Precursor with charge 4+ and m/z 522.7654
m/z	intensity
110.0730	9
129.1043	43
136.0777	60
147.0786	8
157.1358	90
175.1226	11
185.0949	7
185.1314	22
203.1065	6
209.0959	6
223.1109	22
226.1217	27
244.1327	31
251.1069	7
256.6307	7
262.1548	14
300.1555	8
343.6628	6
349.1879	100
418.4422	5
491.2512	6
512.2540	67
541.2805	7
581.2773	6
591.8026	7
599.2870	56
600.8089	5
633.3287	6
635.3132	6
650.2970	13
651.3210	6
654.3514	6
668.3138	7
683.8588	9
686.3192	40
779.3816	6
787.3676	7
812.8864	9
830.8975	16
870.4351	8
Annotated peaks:
mz,ion
175.1226,y1 +R
262.1548,y2 +S
349.1879,y3 +S
512.2540,y4 +Y
256.6307,y4++
599.2870,y5 +S
686.3192,y6 +S
343.6628,y6++
787.3676,y7 +T
830.8975,y15++
635.3132,y17+++ +DK
185.1314,b2 +AI
300.1555,b3 +D
654.3514,b6 +KPE
870.4351,b8 +SE
581.2773,y5-H2O
668.3138,y6-H2O
491.2512,b9-NH3++
541.2805,b10-H2O++
157.1358,a2
185.0949,internal-TT-H2O
203.1065,internal-TT
223.1109,internal-SY-CO
244.1327,internal-DK
251.1069,internal-SY
136.0777,imm. Y
Best match: AIDKPESEKTTTTSSYSSR 0.99
Modified residues: none | Molecular formula: C86H142N24O36 | Theoretical neutral mass: 2087.0019 Da | Error: +14.7 ppm | Source protein: Putative RNA degradation protein (BTBSAS_60010, A0A1D2JZ21) | Location: 76-94 | Measured neutral mass: 2087.032 Da | Residues the ladder does not order: A1-I2, P5-E6, S7-E8, K9-T12

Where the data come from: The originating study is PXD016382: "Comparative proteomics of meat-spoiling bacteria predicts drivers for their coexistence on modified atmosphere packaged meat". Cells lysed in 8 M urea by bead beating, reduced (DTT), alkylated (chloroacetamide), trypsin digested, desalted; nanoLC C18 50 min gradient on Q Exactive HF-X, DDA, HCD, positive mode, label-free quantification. Conditions of this sample: material: bacterial cells; medium: meat simulation medium; time: exponential growth phase. The peptides result from digestion with trypsin. Mass spectrometer Q Exactive HF-X, fragmentation HCD.